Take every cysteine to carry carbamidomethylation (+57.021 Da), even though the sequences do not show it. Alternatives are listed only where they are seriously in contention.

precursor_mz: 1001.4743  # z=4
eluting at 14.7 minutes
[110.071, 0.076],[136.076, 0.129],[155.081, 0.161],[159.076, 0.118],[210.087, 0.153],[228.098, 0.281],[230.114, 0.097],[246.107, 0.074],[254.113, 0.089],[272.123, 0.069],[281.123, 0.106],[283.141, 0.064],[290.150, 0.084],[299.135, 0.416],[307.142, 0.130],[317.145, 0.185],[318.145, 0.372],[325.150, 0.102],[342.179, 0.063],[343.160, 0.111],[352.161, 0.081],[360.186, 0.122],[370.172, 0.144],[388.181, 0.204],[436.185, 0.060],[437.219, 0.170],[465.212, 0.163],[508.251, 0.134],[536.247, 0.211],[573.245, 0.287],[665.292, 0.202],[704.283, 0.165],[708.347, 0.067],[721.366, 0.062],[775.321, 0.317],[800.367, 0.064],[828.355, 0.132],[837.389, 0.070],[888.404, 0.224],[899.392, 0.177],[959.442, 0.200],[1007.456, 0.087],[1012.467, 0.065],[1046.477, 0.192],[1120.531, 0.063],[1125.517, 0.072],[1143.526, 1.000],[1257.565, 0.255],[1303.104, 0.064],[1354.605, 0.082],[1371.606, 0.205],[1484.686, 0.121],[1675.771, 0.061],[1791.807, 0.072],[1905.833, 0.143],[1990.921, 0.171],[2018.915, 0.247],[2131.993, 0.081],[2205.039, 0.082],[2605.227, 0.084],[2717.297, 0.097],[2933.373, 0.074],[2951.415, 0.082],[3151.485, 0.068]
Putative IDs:
1) ASSAAPGYFAEYALGNDLHQDGGLLLNNPSALAMHECK: 99%
Molecular formula: C174H264N48O57S2
Monoisotopic mass: 4001.8676 Da
Mass error: +0.1 ppm
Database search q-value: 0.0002
Observed mass: 4001.868 Da
Stretches of unproven order: A1-S2, P6-F9, A10-E11, Y12-A13, L14-L18, H19-L25, C37-K38
Fragment assignments: y10 = 1143.526; b4-H2O = 299.135; internal-PGY = 318.145; y6 = 775.321; y4 = 573.245; b3-H2O = 228.098; y11 = 1257.565; y7 = 888.404; internal-PGYFA = 536.247; y12 = 1371.606; b5 = 388.181; internal-PGYFAE = 665.292; y8 = 959.442; y9 = 1046.477; b4 = 317.145; y5 = 704.283; internal-PGYF = 465.212; internal-PG = 155.081; b5-H2O = 370.172; y2 = 307.142; Y immonium = 136.076; a5 = 360.186; y13 = 1484.686; b2 = 159.076; internal-NDL = 343.160; y25 = 2717.297; internal-SAA = 230.114; y27 = 2951.415; y20 = 2205.039; H immonium = 110.071; b3 = 246.107; y27-H2O = 2933.373; y10-H2O = 1125.517; y29 = 3151.485; internal-LNN = 342.179; y3 = 436.185

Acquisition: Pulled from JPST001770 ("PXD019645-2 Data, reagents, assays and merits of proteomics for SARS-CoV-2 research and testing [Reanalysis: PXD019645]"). The proteins had been digested by trypsin. The instrument in this experiment was Orbitrap Fusion Lumos.